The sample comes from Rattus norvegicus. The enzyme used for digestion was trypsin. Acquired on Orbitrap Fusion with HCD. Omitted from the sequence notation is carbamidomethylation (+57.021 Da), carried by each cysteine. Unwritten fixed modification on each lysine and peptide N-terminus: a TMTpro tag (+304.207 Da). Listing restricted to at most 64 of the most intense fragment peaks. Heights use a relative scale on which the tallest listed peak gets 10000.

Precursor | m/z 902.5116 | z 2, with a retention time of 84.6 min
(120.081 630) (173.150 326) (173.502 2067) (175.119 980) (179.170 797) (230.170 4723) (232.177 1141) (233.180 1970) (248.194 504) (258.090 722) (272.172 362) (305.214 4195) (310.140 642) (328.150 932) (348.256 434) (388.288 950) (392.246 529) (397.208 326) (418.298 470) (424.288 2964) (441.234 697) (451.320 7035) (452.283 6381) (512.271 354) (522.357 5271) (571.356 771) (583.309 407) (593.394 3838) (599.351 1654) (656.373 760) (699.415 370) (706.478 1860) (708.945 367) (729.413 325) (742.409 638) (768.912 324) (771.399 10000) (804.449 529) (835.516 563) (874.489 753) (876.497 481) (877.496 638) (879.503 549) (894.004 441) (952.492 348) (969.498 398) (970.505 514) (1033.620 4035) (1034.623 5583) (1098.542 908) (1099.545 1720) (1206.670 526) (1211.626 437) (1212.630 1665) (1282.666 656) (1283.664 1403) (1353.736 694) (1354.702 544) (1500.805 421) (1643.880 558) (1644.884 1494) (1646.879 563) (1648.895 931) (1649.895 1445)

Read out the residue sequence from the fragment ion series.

The precursor, m/z 902.5116 with charge state 2+, has neutral mass 1803.009 Da.

y series, read from the C-terminus, starting from water plus a proton (19.018):
y1 451.320: +432.302 = K(+304.21)
y2 522.357: +71.037 = A
y3 593.394: +71.037 = A
y4 706.478: +113.084 = L/I
y5 835.516: +129.038 = E
y7 1033.620: +198.104 = a gap (could be P + T, in either order)
End of the y ladder to MH+: 770.40 = an unread stretch

b ladder (N-terminus first), start = proton (1.007):
b1 452.283: +451.276 = F with the terminal +304.21
b2 599.351: +147.068 = F
b3 656.373: +57.022 = G
b4 771.399: +115.026 = D
b6 969.498: +198.099 = a gap (could be P + T, in either order)
b7 1098.542: +129.044 = E
b8 1211.626: +113.084 = L/I
b9 1282.666: +71.040 = A
From the end of the b ladder to the whole peptide (MH+, less water): 503.34 = a gap (could be A + K(+304.21), in either order)

The steps fix FFGD[198.099 Da]ELAAK, where a mass stands for residues that they leave open. L is written for L/I.

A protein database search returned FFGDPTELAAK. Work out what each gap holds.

198.099: PT, 198.100 by calculation
Whole peptide: calculated 1803.006 Da, measured 1803.009.

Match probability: 0.99
Annotation: immonium F 120.081, tag ion 305.214, internal PTE-H2O 310.140, internal PTE 328.150, a1 424.288, internal PTEL 441.234, y1 451.320, b1 452.283, internal PTELA 512.271, y2 522.357, a2 571.356, internal PTELAA 583.309, y3 593.394, b2 599.351, b3 656.373, y4 706.478, b4 771.399, y5 835.516, p-NH3^2 894.004, b6 969.498, y7 1033.620, b7 1098.542, b8 1211.626, b9 1282.666